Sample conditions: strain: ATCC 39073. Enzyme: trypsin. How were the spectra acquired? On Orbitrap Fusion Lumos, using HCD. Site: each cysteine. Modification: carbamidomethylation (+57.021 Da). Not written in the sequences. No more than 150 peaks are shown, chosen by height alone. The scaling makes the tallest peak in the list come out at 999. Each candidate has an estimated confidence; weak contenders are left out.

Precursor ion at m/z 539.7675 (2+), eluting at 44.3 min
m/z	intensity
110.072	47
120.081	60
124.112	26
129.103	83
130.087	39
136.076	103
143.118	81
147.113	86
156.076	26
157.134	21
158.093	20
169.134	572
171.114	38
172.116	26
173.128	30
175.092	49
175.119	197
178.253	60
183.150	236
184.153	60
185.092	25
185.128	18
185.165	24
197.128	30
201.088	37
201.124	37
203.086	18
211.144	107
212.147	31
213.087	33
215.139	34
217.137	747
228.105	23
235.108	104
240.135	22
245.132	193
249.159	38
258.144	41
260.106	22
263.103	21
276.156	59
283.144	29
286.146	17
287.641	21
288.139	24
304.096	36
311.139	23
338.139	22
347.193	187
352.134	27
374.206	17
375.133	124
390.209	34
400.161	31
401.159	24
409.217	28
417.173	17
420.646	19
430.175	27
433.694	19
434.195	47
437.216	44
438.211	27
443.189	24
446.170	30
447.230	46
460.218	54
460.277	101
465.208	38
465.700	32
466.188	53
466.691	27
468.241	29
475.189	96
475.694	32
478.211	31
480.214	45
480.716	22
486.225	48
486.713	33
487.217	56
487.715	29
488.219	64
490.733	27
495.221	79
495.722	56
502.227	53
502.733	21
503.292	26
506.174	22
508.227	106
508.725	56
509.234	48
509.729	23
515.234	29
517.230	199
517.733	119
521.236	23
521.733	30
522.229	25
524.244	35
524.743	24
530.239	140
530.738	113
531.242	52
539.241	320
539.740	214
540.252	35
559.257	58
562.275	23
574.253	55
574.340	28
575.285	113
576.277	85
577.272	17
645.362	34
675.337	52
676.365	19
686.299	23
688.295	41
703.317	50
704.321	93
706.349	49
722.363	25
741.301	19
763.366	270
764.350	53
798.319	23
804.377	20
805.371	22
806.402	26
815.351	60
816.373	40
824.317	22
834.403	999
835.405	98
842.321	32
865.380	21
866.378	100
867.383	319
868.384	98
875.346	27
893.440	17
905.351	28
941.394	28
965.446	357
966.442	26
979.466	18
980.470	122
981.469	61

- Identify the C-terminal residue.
  Lysine (K)

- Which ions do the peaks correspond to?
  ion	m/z
y1	147.11
y2	276.16
y3	347.19
y4	460.28
y6	706.35
y7	763.37
y8	834.40
y9	965.45
b2	245.13
y1-H2O	129.10
y1-NH3	130.09
y2-H2O	258.14
b5-H2O	486.23
a2	217.14
internal MAG	260.11
internal GMD	304.10
internal AGMD	375.13
y8 iso1	835.41
y9 iso1	966.44

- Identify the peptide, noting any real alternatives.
  #1 IMAGMDIAEK (confidence 0.99)

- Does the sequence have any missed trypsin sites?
  No site was missed.

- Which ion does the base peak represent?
  At m/z 834.403 the ion is y8, which denotes the last 8 residues (AGMDIAEK), charge 1+.

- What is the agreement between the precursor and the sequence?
  Theoretical m/z 539.7672; mass error +0.6 ppm.

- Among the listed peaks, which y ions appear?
  y1, y2, y3, y4, y6, y7, y8 and y9.